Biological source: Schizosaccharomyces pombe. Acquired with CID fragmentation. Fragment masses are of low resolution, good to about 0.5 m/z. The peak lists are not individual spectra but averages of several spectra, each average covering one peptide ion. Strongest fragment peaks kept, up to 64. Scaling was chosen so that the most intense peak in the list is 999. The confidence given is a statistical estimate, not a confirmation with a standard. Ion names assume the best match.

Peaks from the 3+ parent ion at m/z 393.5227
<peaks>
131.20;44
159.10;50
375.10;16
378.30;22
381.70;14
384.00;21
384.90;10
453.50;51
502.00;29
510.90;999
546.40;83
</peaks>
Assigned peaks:
- y9 2+, 510.90
- y10 2+, 546.40
- y8 2+, 453.50
- b2, 159.10
- a2, 131.20
Candidates, best first:
1) SADDASEEVKK, 0.90
Monoisotopic mass: 1177.5463 Da | Intensity explained: 92% | Bond coverage: 3 of 10